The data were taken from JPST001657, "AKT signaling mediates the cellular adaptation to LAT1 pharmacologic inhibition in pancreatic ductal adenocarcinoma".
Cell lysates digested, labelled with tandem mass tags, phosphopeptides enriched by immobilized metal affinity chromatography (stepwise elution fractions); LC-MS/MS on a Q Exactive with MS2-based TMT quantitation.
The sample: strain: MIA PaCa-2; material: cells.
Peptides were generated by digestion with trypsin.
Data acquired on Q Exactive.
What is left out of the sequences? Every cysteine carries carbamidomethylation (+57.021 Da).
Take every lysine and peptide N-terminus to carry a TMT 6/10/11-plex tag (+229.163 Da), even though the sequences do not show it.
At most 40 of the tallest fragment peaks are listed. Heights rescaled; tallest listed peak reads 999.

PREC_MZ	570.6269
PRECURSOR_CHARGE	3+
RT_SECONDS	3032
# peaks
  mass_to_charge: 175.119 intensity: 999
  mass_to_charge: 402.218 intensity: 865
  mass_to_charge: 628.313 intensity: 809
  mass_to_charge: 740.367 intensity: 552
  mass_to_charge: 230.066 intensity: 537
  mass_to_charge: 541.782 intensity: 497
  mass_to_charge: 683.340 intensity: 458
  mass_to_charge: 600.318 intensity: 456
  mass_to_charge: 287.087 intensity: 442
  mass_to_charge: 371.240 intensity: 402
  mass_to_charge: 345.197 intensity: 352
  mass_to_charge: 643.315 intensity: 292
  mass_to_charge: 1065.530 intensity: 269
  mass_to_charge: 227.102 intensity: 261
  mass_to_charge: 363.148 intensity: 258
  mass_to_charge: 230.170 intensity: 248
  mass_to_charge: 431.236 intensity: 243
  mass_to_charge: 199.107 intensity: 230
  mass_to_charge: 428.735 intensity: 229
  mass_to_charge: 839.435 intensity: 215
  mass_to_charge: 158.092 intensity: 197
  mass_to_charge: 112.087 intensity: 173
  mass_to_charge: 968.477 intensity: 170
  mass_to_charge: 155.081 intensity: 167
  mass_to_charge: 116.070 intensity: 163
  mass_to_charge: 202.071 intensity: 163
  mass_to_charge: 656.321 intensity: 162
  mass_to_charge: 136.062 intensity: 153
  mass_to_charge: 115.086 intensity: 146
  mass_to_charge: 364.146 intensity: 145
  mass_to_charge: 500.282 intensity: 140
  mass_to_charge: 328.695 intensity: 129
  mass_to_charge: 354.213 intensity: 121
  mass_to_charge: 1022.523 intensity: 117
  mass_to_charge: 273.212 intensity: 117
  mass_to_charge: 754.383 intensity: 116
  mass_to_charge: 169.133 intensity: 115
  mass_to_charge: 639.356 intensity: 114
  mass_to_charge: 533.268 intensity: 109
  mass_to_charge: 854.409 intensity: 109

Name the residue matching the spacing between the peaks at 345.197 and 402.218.
The gap comes to 57.021. The residue that fits is glycine (G), residue mass 57.021.

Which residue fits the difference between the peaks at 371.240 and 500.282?
Difference 129.042, in line with glutamate (E) (residue mass 129.043).

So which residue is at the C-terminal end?
It is arginine (R).

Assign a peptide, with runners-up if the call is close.
DGPEPEAEREPVR
Match confidence: 99%

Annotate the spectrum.
y1 = 175.119, b2 = 402.218, b4 = 628.313, y9^2 = 541.782, y12^2 = 683.340, a4 = 600.318, y3 = 371.240, b1 = 345.197, y9-NH3 = 1065.530, internal-PE = 227.102, tag ion = 230.170, internal-PE-CO = 199.107, y7^2 = 428.735, y7-NH3 = 839.435, y1-NH3 = 158.092, immonium R-NH3 = 112.087, y8-NH3 = 968.477, internal-GP = 155.081, y4 = 500.282, y5^2 = 328.695, y3-NH3 = 354.213, y5-NH3 = 639.356, y9-NH3^2 = 533.268, b6 = 854.409

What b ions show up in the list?
b1, b2, b4 and b6.